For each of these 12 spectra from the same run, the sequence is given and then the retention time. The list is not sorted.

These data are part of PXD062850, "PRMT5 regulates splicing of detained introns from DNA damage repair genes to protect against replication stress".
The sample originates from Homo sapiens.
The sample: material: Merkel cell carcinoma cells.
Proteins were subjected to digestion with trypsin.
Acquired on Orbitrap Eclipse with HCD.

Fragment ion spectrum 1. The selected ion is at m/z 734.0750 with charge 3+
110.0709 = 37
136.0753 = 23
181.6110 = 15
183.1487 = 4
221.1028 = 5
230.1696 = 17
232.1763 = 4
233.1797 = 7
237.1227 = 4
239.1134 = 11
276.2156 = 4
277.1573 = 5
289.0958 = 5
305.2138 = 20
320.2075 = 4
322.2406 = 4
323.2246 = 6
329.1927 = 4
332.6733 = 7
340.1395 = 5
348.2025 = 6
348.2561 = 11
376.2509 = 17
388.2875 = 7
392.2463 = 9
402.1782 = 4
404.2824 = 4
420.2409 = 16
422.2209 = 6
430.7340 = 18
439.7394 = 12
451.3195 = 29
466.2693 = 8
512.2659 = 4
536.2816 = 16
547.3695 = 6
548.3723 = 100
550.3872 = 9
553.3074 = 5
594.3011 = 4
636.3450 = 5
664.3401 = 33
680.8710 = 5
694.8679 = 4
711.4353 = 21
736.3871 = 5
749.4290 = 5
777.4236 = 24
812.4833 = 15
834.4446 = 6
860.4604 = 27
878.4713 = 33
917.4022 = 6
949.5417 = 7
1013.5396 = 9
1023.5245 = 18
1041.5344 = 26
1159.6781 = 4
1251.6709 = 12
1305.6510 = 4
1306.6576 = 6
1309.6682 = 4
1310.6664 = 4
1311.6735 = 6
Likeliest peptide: (tmtpro)-AC(cam)QLTYPLHTYPK(tmtpro)
Confidence: confident, 99%
Also possible: n/a
Labelled peaks: immonium H (110.0709), immonium Y (136.0753), int. HT-18 (221.1028), int. HT (239.1134), int. C(cam)Q (289.0958), cleaved tag (305.2138), int. PLH (348.2025), a(1) (348.2561), b(1) (376.2509), int. C(cam)QL (402.1782), y(1) (451.3195), y(5)-18^2 (466.2693), b(2) (536.2816), y(2) (548.3723), a(3) (636.3450), b(3) (664.3401), b(9)^2 (694.8679), y(3) (711.4353), b(10)-18^2 (736.3871), a(4) (749.4290), b(4) (777.4236), y(4) (812.4833), b(5)-18 (860.4604), b(5) (878.4713), y(5) (949.5417), a(6) (1013.5396), b(6)-18 (1023.5245), b(6) (1041.5344), y(7) (1159.6781), b(8) (1251.6709)
Recorded at 32.2 min

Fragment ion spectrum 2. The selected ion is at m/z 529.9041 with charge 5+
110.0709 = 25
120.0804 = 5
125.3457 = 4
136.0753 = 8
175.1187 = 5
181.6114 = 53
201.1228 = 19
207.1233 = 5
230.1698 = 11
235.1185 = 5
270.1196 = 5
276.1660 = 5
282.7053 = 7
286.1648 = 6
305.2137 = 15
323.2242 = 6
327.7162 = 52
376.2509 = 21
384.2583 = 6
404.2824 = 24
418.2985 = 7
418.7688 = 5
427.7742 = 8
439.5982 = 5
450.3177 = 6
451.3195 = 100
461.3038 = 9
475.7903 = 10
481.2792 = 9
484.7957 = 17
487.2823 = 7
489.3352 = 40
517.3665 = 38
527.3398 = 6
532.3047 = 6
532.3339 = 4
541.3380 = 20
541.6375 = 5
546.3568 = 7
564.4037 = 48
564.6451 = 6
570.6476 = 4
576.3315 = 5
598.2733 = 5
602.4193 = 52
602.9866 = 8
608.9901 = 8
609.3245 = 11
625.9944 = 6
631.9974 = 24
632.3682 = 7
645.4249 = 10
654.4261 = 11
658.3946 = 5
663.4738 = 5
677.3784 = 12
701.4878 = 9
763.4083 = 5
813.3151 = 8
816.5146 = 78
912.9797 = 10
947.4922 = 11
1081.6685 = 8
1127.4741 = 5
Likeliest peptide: (tmtpro)-VIHLSNLPHSGYSDSAVLK(tmtpro)
Confidence: confident, 99%
Also possible: n/a
Labelled peaks: immonium H (110.0709), immonium Y (136.0753), int. LS (201.1228), int. PH-28 (207.1233), int. PH (235.1185), y(2)^2 (282.7053), cleaved tag (305.2137), b(3)^2 (327.7162), b(4)^2 (384.2583), b(1) (404.2824), b(5)-18^2 (418.7688), b(5)^2 (427.7742), y(1) (451.3195), b(6)-18^2 (475.7903), b(6)^2 (484.7957), b(11)^3 (487.2823), b(2) (517.3665), b(7)-18^2 (532.3339), b(7)^2 (541.3380), b(12)^3 (541.6375), y(2) (564.4037), b(13)^3 (570.6476), b(14)^3 (608.9901), b(14)^3 13C (609.3245), b(3) (654.4261), b(9)^2 (658.3946), y(3) (663.4738), b(14)^2 (912.9797), b(15)-18^2 (947.4922), b(7) (1081.6685)
Recorded at 39.8 min

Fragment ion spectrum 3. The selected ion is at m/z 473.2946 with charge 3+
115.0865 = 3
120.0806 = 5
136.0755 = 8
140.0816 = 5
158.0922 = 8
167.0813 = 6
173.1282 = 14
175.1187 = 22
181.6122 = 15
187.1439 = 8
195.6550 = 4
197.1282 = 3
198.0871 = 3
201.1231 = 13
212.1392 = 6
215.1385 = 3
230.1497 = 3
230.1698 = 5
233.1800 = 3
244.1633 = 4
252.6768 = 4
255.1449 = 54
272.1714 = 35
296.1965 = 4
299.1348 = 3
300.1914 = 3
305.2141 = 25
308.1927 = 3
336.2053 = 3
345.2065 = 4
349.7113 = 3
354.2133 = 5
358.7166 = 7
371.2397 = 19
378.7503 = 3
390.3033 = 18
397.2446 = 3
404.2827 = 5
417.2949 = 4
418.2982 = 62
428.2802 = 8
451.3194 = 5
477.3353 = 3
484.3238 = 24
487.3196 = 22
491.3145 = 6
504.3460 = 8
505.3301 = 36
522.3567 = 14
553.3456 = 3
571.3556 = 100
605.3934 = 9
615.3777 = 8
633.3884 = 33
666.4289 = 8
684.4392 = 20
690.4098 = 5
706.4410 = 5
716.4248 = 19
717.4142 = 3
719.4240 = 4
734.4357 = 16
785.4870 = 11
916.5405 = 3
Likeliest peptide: (tmtpro)-LSQTLSLVPR
Confidence: confident, 99%
Also possible: n/a
Labelled peaks: y(1)-17 (158.0922), int. LS-28 (173.1282), y(1) (175.1187), int. TL-28 (187.1439), int. VP (197.1282), int. LS (201.1231), int. TL (215.1385), y(2)-17 (255.1449), y(2) (272.1714), int. SLV (300.1914), cleaved tag (305.2141), y(3)-17 (354.2133), y(3) (371.2397), a(1) (390.3033), int. SLVP (397.2446), b(1) (418.2982), a(2) (477.3353), y(4) (484.3238), b(2)-18 (487.3196), b(2) (505.3301), y(5)-18 (553.3456), y(5) (571.3556), a(3) (605.3934), b(3)-18 (615.3777), b(3) (633.3884), y(6)-18 (666.4289), y(6) (684.4392), a(4) (706.4410), b(4)-18 (716.4248), b(4)-17 (717.4142), b(4) (734.4357), y(7) (785.4870), b(6)-18 (916.5405)
Recorded at 47.8 min

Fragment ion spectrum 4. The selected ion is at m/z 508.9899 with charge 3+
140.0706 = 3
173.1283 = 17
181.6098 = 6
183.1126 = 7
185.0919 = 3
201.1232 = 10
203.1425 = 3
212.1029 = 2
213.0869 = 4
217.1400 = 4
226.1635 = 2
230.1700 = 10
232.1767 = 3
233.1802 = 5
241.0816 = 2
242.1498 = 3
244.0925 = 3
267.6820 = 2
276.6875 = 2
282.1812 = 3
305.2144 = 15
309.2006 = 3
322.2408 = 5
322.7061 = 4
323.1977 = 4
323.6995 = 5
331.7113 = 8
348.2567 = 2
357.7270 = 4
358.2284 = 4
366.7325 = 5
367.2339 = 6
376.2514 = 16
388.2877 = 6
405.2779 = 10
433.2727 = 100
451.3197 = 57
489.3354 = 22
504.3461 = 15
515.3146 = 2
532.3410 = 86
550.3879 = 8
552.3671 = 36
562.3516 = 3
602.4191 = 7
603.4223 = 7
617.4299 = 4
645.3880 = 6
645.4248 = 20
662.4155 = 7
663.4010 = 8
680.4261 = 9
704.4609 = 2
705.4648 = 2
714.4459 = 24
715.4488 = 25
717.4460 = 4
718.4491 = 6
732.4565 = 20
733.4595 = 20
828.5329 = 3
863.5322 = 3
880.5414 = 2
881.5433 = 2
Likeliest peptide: (tmtpro)-QVISLQTK(tmtpro)
Confidence: confident, 99%
Also possible: n/a
Labelled peaks: int. IS-28 (173.1283), int. IS-18 (183.1126), int. IS (201.1232), y(1)^2 (226.1635), int. LQ (242.1498), y(2)-18^2 (267.6820), y(2)^2 (276.6875), cleaved tag (305.2144), y(3)-18^2 (331.7113), a(1) (405.2779), b(1) (433.2727), y(1) (451.3197), a(2) (504.3461), b(2)-17 (515.3146), b(2) (532.3410), y(2) (552.3671), a(3) (617.4299), b(3) (645.4248), y(3)-18 (662.4155), y(3)-17 (663.4010), y(3) (680.4261), a(4) (704.4609), b(4)-18 (714.4459), b(4) (732.4565), y(5) (880.5414), y(5) 13C (881.5433)
Recorded at 29.3 min

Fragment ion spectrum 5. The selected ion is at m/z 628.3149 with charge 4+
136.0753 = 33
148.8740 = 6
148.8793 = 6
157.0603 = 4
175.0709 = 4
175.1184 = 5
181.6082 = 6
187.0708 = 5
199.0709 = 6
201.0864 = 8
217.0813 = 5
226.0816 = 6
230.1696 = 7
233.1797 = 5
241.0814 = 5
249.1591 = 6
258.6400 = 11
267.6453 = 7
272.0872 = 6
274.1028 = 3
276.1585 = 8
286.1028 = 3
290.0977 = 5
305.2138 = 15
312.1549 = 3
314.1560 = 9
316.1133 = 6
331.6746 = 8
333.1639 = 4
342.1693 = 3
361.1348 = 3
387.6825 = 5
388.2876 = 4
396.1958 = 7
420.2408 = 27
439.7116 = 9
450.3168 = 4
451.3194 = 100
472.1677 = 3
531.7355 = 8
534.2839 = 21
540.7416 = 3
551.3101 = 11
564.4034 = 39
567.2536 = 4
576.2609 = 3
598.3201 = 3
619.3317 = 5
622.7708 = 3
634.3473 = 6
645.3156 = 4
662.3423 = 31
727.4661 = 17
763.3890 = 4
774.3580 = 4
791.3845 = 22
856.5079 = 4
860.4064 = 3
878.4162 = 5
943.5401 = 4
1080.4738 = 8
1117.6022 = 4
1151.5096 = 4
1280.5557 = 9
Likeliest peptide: (tmtpro)-DNQESSDAELSSSEYIK(tmtpro)
Confidence: confident, 99%
Also possible: n/a
Labelled peaks: immonium Y (136.0753), int. SS-18 (157.0603), int. SS (175.0709), int. DA (187.0708), int. ES-18 (199.0709), int. AE (201.0864), int. ES (217.0813), int. SSD-18 (272.0872), int. SDA (274.1028), int. SSD (290.0977), cleaved tag (305.2138), int. DAE (316.1133), int. SSDA (361.1348), b(1) (420.2408), y(1) (451.3194), b(2) (534.2839), y(2) (564.4034), a(3) (634.3473), b(3)-17 (645.3156), b(3) (662.3423), y(3) (727.4661), a(4) (763.3890), b(4)-17 (774.3580), b(4) (791.3845), y(4) (856.5079), b(5)-18 (860.4064), b(5) (878.4162), y(5) (943.5401), b(7) (1080.4738), y(7) (1117.6022), b(8) (1151.5096), b(9) (1280.5557)
Recorded at 25.3 min

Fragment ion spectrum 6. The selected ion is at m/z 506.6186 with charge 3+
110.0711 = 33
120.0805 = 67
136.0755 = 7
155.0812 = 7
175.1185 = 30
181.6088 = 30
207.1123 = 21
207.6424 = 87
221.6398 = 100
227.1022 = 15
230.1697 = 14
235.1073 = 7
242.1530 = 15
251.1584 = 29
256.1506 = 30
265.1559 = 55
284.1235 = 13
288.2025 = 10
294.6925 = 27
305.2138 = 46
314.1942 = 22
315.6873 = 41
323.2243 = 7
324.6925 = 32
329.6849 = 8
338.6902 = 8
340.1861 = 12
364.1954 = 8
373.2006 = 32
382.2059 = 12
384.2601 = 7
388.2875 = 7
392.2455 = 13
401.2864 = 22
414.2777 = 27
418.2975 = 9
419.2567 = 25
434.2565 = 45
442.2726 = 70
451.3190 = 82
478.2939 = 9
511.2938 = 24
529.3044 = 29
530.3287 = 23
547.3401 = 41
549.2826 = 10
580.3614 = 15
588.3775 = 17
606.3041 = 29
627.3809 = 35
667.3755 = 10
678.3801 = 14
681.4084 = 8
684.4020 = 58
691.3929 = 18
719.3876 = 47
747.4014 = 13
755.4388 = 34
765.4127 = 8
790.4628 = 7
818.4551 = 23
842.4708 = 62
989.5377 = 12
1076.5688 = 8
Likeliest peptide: (tmtpro)-HSFSAGPELLR
Confidence: confident, 99%
Also possible: n/a
Labelled peaks: immonium H (110.0711), immonium F (120.0805), int. GP (155.0812), y(1) (175.1185), int. SF-28 (207.1123), b(1)^2 (221.6398), int. PE (227.1022), int. SF (235.1073), b(2)-18^2 (256.1506), b(2)^2 (265.1559), int. GPE (284.1235), y(2) (288.2025), cleaved tag (305.2138), y(5)^2 (314.1942), b(3)-18^2 (329.6849), b(3)^2 (338.6902), int. PEL (340.1861), b(4)-18^2 (373.2006), b(4)^2 (382.2059), y(3)-17 (384.2601), y(3) (401.2864), a(1) (414.2777), b(1) (442.2726), b(2)-18 (511.2938), b(2) (529.3044), y(4) (530.3287), y(5) (627.3809), y(6)-17 (667.3755), y(6) (684.4020), y(7) (755.4388), y(8) (842.4708), y(9) (989.5377), y(10) (1076.5688)
Recorded at 22.6 min

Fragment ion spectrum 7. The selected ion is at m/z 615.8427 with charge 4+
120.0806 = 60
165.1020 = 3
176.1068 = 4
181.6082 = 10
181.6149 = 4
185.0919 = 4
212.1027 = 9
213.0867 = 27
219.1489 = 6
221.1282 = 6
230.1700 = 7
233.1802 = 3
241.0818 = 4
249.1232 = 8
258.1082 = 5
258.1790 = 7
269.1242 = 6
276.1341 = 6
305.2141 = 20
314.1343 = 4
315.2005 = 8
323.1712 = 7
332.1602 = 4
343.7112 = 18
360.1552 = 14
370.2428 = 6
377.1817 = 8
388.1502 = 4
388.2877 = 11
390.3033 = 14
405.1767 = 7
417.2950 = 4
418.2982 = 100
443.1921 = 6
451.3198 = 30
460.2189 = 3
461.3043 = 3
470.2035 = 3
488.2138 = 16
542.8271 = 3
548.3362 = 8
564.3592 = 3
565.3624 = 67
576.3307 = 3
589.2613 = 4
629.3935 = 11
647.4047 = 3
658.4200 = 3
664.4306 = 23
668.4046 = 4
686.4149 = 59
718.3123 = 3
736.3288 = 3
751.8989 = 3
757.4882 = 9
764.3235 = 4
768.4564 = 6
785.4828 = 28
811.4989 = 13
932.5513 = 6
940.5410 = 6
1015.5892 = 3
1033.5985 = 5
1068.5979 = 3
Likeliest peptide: (tmtpro)-LPNGVFTPDFQEFVNK(tmtpro)
Confidence: confident, 99%
Also possible: n/a
Labelled peaks: immonium F (120.0806), int. PD-28 (185.0919), int. PN (212.1027), int. PD (213.0867), int. FT-28 (221.1282), int. FT (249.1232), int. QE (258.1082), int. PNG (269.1242), int. FQ (276.1341), cleaved tag (305.2141), int. TPD (314.1343), int. PDF (360.1552), a(1) (390.3033), int. FQE (405.1767), b(1) (418.2982), y(1) (451.3198), int. PDFQ (488.2138), y(2)-17 (548.3362), y(2) (565.3624), b(3) (629.3935), y(3)-17 (647.4047), a(4) (658.4200), y(3) (664.4306), b(4)-18 (668.4046), b(4) (686.4149), a(5) (757.4882), int. PDFQEF (764.3235), b(5)-17 (768.4564), b(5) (785.4828), y(4) (811.4989), b(6) (932.5513), y(5) (940.5410), b(7)-18 (1015.5892), b(7) (1033.5985), y(6) (1068.5979)
Recorded at 74.4 min

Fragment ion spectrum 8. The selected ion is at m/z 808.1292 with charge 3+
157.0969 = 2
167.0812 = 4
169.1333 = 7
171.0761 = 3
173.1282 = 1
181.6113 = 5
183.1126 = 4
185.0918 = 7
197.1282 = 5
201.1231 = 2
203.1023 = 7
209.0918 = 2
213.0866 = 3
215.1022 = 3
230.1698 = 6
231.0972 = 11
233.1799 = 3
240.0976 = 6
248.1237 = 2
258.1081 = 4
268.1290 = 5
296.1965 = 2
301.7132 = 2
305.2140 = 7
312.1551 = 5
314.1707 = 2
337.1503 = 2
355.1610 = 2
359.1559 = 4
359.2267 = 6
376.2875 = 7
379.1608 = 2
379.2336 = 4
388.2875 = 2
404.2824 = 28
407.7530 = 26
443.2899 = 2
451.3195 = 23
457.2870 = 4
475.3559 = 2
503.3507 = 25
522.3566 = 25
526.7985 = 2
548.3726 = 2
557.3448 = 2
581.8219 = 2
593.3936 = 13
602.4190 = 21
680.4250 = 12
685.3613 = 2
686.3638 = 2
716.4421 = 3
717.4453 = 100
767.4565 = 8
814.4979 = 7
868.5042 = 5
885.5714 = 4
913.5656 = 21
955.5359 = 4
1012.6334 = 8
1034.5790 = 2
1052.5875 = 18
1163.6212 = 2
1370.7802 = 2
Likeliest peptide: (tmtpro)-VVVDPVVTEQPSTSSAAK(tmtpro)
Confidence: confident, 99%
Also possible: n/a
Labelled peaks: int. PS-28 (157.0969), int. PS-18 (167.0812), int. PV-28 (169.1333), int. VT-28 (173.1282), int. VT-18 (183.1126), int. PS (185.0918), int. PV (197.1282), int. VT (201.1231), int. TE-28 (203.1023), int. DP (213.0866), int. VD (215.1022), int. TE (231.0972), int. EQ-18 (240.0976), int. EQ (258.1081), int. PVV (296.1965), cleaved tag (305.2140), int. VDP (312.1551), int. VVD (314.1707), int. EQP-18 (337.1503), int. EQP (355.1610), int. TEQ (359.1559), a(1) (376.2875), b(1) (404.2824), y(1) (451.3195), a(2) (475.3559), b(2) (503.3507), y(2) (522.3566), y(8)^2 (526.7985), y(9)-18^2 (581.8219), y(3) (593.3936), b(3) (602.4190), y(4) (680.4250), b(4) (717.4453), y(5) (767.4565), b(5) (814.4979), y(6) (868.5042), a(6) (885.5714), b(6) (913.5656), y(7) (955.5359), b(7) (1012.6334), y(8)-18 (1034.5790), y(8) (1052.5875), y(9)-17 (1163.6212), b(10) (1370.7802)
Recorded at 35.6 min

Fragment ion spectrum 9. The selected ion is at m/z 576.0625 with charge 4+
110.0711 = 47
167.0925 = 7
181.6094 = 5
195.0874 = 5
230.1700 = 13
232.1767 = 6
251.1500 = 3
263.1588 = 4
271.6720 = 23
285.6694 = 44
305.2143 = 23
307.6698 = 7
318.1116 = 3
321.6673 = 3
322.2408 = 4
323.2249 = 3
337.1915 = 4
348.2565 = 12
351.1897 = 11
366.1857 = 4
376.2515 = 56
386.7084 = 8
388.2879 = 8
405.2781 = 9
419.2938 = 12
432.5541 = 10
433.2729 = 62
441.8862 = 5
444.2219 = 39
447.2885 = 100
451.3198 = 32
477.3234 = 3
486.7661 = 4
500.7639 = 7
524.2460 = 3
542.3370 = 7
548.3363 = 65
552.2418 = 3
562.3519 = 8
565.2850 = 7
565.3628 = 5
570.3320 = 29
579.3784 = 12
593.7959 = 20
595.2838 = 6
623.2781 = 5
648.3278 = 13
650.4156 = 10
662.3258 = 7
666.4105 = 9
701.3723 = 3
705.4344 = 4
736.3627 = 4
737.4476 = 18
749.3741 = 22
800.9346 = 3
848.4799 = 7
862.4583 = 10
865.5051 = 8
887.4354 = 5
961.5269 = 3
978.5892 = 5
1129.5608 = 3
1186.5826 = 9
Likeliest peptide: (tmtpro)-QHMADLEGHLQSAQK(tmtpro)
Confidence: confident, 99%
Also possible: n/a
Labelled peaks: immonium H (110.0711), int. GH-28 (167.0925), int. GH (195.0874), int. HL (251.1500), b(2)^2 (285.6694), cleaved tag (305.2143), int. MAD (318.1116), b(3)^2 (351.1897), b(4)^2 (386.7084), a(1) (405.2781), b(1) (433.2729), b(9)^3 (441.8862), b(5)^2 (444.2219), y(1) (451.3198), b(6)^2 (500.7639), a(2) (542.3370), y(2)-17 (562.3519), b(7)^2 (565.2850), b(2) (570.3320), y(2) (579.3784), b(8)^2 (593.7959), y(3) (650.4156), b(9)^2 (662.3258), b(3) (701.3723), y(4) (737.4476), y(12)^2 (800.9346), y(5)-17 (848.4799), y(5) (865.5051), b(5) (887.4354), y(6) (978.5892), b(7) (1129.5608), b(8) (1186.5826)
Recorded at 18.9 min

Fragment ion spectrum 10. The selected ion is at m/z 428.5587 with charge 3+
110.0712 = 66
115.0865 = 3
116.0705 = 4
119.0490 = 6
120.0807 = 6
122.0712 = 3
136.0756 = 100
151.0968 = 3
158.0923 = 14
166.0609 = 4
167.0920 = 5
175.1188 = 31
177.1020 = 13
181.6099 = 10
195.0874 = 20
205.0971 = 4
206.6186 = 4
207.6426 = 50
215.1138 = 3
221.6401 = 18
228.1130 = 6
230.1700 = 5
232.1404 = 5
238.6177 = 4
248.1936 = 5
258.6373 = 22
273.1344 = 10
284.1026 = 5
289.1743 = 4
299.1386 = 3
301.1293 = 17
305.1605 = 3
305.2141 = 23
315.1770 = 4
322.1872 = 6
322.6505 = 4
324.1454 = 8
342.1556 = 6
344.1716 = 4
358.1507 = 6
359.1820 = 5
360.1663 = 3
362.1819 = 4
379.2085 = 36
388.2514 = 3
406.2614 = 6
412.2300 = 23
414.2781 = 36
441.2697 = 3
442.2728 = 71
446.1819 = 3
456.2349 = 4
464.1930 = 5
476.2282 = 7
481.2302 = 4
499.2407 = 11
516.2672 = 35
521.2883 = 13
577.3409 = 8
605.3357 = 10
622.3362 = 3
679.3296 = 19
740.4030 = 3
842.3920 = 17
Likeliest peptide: (tmtpro)-HYYHGFR
Confidence: confident, 99%
Also possible: n/a
Labelled peaks: immonium H (110.0712), immonium F (120.0807), immonium Y (136.0756), y(1)-17 (158.0923), int. HG-28 (167.0920), y(1) (175.1188), int. GF-28 (177.1020), int. HG (195.0874), int. GF (205.0971), b(1)^2 (221.6401), y(4)^2 (258.6373), int. YH-28 (273.1344), int. YH (301.1293), y(2)-17 (305.1605), cleaved tag (305.2141), y(2) (322.1872), int. HGF (342.1556), int. YHG (358.1507), y(3)-17 (362.1819), y(3) (379.2085), a(1) (414.2781), b(1) (442.2728), int. YYH (464.1930), y(4)-17 (499.2407), y(4) (516.2672), a(2) (577.3409), b(2) (605.3357), y(5) (679.3296), a(3) (740.4030), y(6) (842.3920)
Recorded at 9.2 min

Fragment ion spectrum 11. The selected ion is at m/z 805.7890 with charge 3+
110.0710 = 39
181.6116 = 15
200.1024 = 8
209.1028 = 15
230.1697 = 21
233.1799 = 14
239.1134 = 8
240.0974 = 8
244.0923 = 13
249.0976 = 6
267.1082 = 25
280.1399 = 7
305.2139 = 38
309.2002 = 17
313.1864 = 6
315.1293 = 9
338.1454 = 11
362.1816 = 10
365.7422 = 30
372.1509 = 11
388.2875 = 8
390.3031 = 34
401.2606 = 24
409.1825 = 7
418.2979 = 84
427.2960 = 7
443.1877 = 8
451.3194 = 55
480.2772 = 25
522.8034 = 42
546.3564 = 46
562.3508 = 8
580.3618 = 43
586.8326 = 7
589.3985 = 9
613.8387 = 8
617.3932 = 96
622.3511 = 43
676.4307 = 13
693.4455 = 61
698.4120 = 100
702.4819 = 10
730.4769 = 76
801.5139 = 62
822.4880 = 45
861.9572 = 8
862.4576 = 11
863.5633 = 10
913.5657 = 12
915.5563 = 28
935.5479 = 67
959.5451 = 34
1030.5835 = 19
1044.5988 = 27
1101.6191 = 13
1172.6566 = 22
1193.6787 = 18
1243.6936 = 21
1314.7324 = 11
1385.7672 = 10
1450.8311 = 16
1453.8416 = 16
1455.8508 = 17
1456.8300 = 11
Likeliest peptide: (tmtpro)-LQALANEQAAAAHELEK(tmtpro)
Confidence: confident, 99%
Also possible: n/a
Labelled peaks: immonium H (110.0710), int. QA (200.1024), int. AH (209.1028), int. HE-28 (239.1134), int. NE (244.0923), int. HE-18 (249.0976), int. HE (267.1082), int. AAH (280.1399), cleaved tag (305.2139), int. QAL (313.1864), int. ANE (315.1293), int. AHE (338.1454), int. NEQ (372.1509), a(1) (390.3031), int. AAHE (409.1825), b(1) (418.2979), int. ANEQ (443.1877), y(1) (451.3194), y(5)^2 (480.2772), b(2) (546.3564), y(2)-18 (562.3508), y(2) (580.3618), y(8)^2 (586.8326), a(3) (589.3985), y(9)-17^2 (613.8387), b(3) (617.3932), y(9)^2 (622.3511), y(3) (693.4455), a(4) (702.4819), b(4) (730.4769), b(5) (801.5139), y(4) (822.4880), b(14)^2 (861.9572), b(14)^2 13C (862.4576), b(6) (915.5563), y(5) (959.5451), y(6) (1030.5835), b(7) (1044.5988), y(7) (1101.6191), b(8) (1172.6566), b(9) (1243.6936), b(10) (1314.7324), b(11) (1385.7672)
Recorded at 47.0 min

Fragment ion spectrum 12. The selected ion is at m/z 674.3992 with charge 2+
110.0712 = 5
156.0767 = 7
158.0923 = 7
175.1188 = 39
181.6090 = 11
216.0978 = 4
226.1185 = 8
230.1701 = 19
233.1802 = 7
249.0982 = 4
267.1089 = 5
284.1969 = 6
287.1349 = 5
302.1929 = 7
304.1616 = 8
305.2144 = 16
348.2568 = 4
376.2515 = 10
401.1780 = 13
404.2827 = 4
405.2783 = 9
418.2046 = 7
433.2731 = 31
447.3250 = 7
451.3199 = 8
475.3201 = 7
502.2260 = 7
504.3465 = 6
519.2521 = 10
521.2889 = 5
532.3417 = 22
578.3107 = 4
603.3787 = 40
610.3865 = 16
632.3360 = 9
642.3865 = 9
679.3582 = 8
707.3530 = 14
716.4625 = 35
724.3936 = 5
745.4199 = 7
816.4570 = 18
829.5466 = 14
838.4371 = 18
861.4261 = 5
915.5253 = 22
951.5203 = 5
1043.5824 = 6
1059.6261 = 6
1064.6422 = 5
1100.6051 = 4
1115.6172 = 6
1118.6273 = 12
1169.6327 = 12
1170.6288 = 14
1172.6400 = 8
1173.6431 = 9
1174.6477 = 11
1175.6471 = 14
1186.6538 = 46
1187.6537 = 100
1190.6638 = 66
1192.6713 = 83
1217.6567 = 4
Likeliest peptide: (tmtpro)-QVALLTNER
Confidence: confident, 99%
Also possible: n/a
Labelled peaks: y(1)-17 (158.0923), y(1) (175.1188), int. VAL (284.1969), y(2)-17 (287.1349), y(2) (304.1616), cleaved tag (305.2144), y(3)-17 (401.1780), a(1) (405.2783), y(3) (418.2046), b(1) (433.2731), y(4)-17 (502.2260), a(2) (504.3465), y(4) (519.2521), b(2) (532.3417), b(3) (603.3787), y(5) (632.3360), b(4) (716.4625), y(6) (745.4199), y(7) (816.4570), b(5) (829.5466), y(8) (915.5253)
Recorded at 23.3 min